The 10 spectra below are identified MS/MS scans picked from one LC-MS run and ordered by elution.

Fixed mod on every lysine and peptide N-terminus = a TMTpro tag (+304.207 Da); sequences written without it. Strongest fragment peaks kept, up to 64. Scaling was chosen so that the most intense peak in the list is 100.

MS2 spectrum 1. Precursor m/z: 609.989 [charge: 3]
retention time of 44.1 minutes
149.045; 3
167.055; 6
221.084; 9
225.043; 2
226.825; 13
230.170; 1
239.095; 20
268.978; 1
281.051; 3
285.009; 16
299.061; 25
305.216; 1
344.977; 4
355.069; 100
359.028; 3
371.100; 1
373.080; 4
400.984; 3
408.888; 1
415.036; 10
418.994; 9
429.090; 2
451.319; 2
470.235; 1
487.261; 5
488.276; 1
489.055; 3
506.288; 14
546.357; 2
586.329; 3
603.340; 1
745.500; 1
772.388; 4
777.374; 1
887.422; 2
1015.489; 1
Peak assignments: y4 = 487.261 | y5 +V = 586.329 | y7 +GE = 772.388 | y8 +D = 887.422 | y9 +Q = 1015.489 | b2 +SN = 506.288 | b3 +P = 603.340 | y4-17 = 470.235 | b2-18 = 488.276 | whole tag = 305.216
Shortlist:
  SNPPLQDGEVPTNR (confidence 90%)
Theoretical neutral mass: 1826.9447 Da
Share of listed intensity explained: 12%
Species: Bdellovibrio bacteriovorus

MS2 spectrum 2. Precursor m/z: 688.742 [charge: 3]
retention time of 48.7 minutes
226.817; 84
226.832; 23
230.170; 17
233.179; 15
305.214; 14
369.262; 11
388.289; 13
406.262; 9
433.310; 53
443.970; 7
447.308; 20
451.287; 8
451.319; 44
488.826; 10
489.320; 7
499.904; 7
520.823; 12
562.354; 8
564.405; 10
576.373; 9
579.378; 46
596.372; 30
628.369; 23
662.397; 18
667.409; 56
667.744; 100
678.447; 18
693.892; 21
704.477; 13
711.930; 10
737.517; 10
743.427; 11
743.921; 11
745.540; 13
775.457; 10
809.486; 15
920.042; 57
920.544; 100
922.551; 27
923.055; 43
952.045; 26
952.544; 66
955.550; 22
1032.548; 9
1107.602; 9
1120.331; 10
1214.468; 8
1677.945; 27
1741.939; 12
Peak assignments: y1 +K = 451.319 | y2 +Q = 579.378 | y3 +V = 678.447 | y4 +M = 809.486 | b1 +K = 737.517 | b1^2 = 369.262 | b3^2 +GV = 447.308 | b4^2 +M(+15.99) = 520.823 | b6^2 +TN = 628.369 | b7^2 +M = 693.892 | b8^2 +V = 743.427 | y1-18 = 433.310 | y2-17 = 562.354 | precursor-64^3 = 667.409 | whole tag = 305.214 | precursor-64^3 isotope = 667.744
Shortlist:
  KGVM(+15.99)TNMVQK (confidence 99%)
Theoretical neutral mass: 2063.2053 Da
Share of listed intensity explained: 38%
Species: Bdellovibrio bacteriovorus

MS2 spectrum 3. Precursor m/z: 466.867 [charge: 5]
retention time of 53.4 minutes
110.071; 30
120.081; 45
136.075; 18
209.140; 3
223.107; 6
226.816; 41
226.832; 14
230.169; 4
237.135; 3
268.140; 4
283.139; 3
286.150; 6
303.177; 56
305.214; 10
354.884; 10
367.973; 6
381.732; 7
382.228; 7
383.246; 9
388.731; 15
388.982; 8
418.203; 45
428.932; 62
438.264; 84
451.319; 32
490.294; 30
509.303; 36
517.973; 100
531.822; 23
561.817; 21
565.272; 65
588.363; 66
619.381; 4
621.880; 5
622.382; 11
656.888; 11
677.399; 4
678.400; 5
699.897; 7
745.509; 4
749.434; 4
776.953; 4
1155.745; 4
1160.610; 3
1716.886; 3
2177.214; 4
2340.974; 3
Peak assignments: y3 +GAR = 303.177 | y4 +D = 418.203 | y5 +F = 565.272 | y5^2 = 283.139 | b4^2 = 531.822 | b4^3 = 354.884 | b5^2 +I = 588.363 | b6^2 +H = 656.888 | b6^3 = 438.264 | b8^3 +VG = 490.294 | y3-17 = 286.150 | b9-17^2 = 776.953 | int HV-28 = 209.140 | int HV = 237.135 | imm(H) = 110.071 | imm(F) = 120.081 | whole tag = 305.214
Shortlist:
  MKHGIHVGTPVFDGAR (confidence 90%)
Theoretical neutral mass: 2329.2974 Da
Share of listed intensity explained: 52%
Species: Bdellovibrio bacteriovorus

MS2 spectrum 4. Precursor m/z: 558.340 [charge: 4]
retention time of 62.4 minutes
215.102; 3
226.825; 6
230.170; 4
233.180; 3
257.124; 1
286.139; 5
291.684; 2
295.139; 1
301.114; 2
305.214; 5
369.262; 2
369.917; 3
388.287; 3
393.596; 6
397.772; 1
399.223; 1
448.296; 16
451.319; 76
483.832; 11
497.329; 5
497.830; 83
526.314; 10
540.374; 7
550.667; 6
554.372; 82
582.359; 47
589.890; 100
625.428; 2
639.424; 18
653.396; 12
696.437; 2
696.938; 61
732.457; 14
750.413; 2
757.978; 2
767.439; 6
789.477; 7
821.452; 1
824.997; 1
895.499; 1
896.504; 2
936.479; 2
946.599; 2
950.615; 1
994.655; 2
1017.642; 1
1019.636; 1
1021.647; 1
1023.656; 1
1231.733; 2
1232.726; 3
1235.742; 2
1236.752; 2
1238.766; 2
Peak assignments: y1 +K = 451.319 | y2 +M = 582.359 | y2^2 = 291.684 | y3 +A = 653.396 | y4 +N = 767.439 | b1^2 +K = 369.262 | b2^2 +G = 397.772 | b3^2 +T = 448.296 | b4 +V = 994.655 | b4^2 = 497.830 | b5^2 +I = 554.372 | b6^2 +A = 589.890 | b7^2 +V = 639.424 | b8^2 +D = 696.938 | b9^2 +A = 732.457 | b10^2 +N = 789.477 | b11^2 +A = 824.997 | y4-17 = 750.413 | y5-17 = 821.452 | y6-17 = 936.479 | int VD = 215.102 | int ANA = 257.124 | int AVD = 286.139 | int DAN = 301.114 | int IAVD = 399.223 | whole tag = 305.214
Shortlist:
  KGTVIAVDANAMK (confidence 99%)
Theoretical neutral mass: 2229.3337 Da
Share of listed intensity explained: 86%
Species: Bdellovibrio bacteriovorus

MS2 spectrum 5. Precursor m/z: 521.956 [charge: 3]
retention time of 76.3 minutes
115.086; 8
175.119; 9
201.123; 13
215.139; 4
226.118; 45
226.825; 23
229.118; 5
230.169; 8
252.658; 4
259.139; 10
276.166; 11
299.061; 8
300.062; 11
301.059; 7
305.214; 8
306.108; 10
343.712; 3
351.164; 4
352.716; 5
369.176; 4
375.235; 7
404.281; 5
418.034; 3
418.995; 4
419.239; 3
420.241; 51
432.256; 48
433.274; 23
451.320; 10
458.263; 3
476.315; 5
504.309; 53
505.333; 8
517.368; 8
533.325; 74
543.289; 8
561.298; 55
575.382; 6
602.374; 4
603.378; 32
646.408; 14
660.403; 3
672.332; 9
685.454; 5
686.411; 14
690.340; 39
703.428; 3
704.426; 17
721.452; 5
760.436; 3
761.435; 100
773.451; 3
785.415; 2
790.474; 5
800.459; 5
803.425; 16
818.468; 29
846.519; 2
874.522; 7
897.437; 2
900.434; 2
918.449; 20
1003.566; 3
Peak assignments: y1 +R = 175.119 | y2 +T = 276.166 | y3 +V = 375.235 | y4 +G = 432.256 | y5 +E = 561.298 | y6 +E = 690.340 | y7 +L = 803.425 | y8 +D = 918.449 | b1 +D = 420.241 | b2 +L = 533.325 | b3 +L = 646.408 | b4 +D = 761.435 | b5 +L = 874.522 | b6 +E = 1003.566 | y2-17 = 259.139 | y5-18 = 543.289 | y6-18 = 672.332 | y7-18 = 785.415 | y8-18 = 900.434 | a2 = 505.333 | a5 = 846.519 | int VT = 201.123 | int LD = 229.118 | whole tag = 305.214
Shortlist:
  DLLDLEEGVTR (confidence 99%)
Theoretical neutral mass: 1562.8476 Da
Share of listed intensity explained: 57%
Species: Bdellovibrio bacteriovorus

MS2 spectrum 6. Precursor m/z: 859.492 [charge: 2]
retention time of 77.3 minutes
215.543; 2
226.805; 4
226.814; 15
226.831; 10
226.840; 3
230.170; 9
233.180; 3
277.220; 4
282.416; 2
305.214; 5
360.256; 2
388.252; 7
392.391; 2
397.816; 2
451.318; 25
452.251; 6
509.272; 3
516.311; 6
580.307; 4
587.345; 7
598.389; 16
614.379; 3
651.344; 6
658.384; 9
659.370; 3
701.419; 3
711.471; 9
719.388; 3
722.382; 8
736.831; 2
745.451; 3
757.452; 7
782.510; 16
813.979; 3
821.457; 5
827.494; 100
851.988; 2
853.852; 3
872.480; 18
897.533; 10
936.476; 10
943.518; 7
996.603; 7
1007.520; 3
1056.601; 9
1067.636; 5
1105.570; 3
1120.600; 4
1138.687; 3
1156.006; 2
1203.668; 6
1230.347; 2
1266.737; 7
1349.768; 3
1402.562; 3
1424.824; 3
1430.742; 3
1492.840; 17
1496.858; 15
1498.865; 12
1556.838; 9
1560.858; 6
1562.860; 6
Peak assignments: y1 +K = 451.318 | y2 +F = 598.389 | y3 +L = 711.471 | y4 +A = 782.510 | y5 +D = 897.533 | y6 +V = 996.603 | y7 +A = 1067.636 | y8 +A = 1138.687 | y10 +GA = 1266.737 | b1 +M(+15.99) = 452.251 | b2 +G = 509.272 | b3 +A = 580.307 | b4 +A = 651.344 | b5 +A = 722.382 | b6 +V = 821.457 | b7 +D = 936.476 | b8 +A = 1007.520 | b9 +L = 1120.600 | b3-64 = 516.311 | b4-64 = 587.345 | b5-64 = 658.384 | b6-64 = 757.452 | b7-64 = 872.480 | b8-64 = 943.518 | b9-64 = 1056.601 | b10-64 = 1203.668 | precursor-64^2 = 827.494 | whole tag = 305.214
Shortlist:
  M(+15.99)GAAAVDALFK (confidence 99%)
Theoretical neutral mass: 1716.9730 Da
Share of listed intensity explained: 65%
Species: Bdellovibrio bacteriovorus

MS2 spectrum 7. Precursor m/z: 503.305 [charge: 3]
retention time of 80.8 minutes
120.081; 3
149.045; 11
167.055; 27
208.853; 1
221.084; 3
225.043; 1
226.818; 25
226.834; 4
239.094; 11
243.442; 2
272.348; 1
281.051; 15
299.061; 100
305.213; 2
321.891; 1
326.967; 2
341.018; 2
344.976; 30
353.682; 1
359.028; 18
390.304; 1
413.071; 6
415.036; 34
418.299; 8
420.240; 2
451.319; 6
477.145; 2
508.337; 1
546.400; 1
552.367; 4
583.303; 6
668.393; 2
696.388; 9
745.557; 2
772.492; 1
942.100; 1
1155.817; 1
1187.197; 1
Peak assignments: y1 +K = 451.319 | y2 +T = 552.367 | b1 +D = 420.240 | b2 +Y = 583.303 | b3 +L = 696.388 | a3 = 668.393 | imm(F) = 120.081 | whole tag = 305.213
Shortlist:
  DYLLFTK (confidence 90%)
Theoretical neutral mass: 1506.8943 Da
Share of listed intensity explained: 10%
Species: Bdellovibrio bacteriovorus

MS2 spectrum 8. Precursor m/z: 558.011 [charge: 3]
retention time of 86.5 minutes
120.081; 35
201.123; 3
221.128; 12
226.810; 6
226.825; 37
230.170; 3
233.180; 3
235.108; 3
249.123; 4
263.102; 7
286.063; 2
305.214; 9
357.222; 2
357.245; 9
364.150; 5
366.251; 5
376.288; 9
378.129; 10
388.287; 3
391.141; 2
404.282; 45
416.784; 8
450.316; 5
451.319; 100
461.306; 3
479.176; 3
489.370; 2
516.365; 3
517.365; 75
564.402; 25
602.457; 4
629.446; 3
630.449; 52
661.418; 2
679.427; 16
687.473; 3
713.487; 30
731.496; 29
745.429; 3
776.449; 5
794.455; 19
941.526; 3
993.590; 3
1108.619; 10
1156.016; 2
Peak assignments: y1 +K = 451.319 | y2 +L = 564.402 | y3 +D = 679.427 | y4 +D = 794.455 | y5 +F = 941.526 | b1 +V = 404.282 | b2 +I = 517.365 | b3 +L = 630.449 | b4 +T = 731.496 | b6 +FD = 993.590 | b7 +D = 1108.619 | y3-18 = 661.418 | y4-18 = 776.449 | b4-18 = 713.487 | a1 = 376.288 | a2 = 489.370 | a3 = 602.457 | int TF-28 = 221.128 | int FD-28 = 235.108 | int TF = 249.123 | int FD = 263.102 | int TFD = 364.150 | int FDD = 378.129 | int TFDD = 479.176 | imm(F) = 120.081 | whole tag = 305.214
Shortlist:
  VILTFDDLK (confidence 99%)
Theoretical neutral mass: 1671.0104 Da
Share of listed intensity explained: 83%
Species: Bdellovibrio bacteriovorus

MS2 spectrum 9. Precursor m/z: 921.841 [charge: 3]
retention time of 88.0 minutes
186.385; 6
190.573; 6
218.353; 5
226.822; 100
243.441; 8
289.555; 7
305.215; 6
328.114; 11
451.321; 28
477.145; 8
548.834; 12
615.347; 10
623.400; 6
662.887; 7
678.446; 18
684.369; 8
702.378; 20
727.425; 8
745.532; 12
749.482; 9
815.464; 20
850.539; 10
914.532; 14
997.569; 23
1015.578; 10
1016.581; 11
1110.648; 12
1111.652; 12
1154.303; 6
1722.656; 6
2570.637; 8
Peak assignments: y1 +K = 451.321 | y3 +NL = 678.446 | y4 +A = 749.482 | y5 +T = 850.539 | y6 +M(+15.99) = 997.569 | y7 +L = 1110.648 | b2 +YF = 615.347 | b3 +S = 702.378 | b4 +I = 815.464 | b5 +V = 914.532 | b6 +T = 1015.578 | b3-18 = 684.369 | int PDD = 328.114 | whole tag = 305.215 | b6 isotope = 1016.581 | y7 isotope = 1111.652
Shortlist:
  YFSIVTIPDDPTLM(+15.99)TANLK (confidence 99%)
Theoretical neutral mass: 2762.5062 Da
Share of listed intensity explained: 52%
Species: Bdellovibrio bacteriovorus

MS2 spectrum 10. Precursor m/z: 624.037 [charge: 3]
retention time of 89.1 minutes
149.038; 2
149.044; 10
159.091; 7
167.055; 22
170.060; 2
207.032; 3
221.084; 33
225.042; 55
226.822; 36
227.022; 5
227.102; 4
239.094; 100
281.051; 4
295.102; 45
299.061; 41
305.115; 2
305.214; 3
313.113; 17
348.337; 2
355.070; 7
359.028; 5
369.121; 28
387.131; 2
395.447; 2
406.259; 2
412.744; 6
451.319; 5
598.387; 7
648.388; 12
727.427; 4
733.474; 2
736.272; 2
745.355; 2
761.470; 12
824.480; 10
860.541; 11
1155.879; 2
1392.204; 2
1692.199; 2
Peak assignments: y1 +K = 451.319 | y2 +F = 598.387 | y3 +E = 727.427 | y4 +P = 824.480 | y4^2 = 412.744 | b1 +T = 406.259 | b3 +LE = 648.388 | b4 +I = 761.470 | b5 +V = 860.541 | a4 = 733.474 | imm(W) = 159.091 | whole tag = 305.214
Shortlist:
  TLEIVWPEFK (confidence 90%)
Theoretical neutral mass: 1869.0897 Da
Share of listed intensity explained: 16%
Species: Bdellovibrio bacteriovorus

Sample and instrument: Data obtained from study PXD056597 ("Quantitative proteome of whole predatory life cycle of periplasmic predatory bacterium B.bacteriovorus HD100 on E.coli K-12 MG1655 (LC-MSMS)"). In terms of species, the sample is from Bdellovibrio bacteriovorus HD100. Conditions of this sample: strain: HD100 and K-12 MG1655; material: cell pellet; genotype: wild type; medium: Ca/HEPES buffer. Proteolysis: trypsin. Tandem mass spectra were obtained on Orbitrap Fusion Lumos.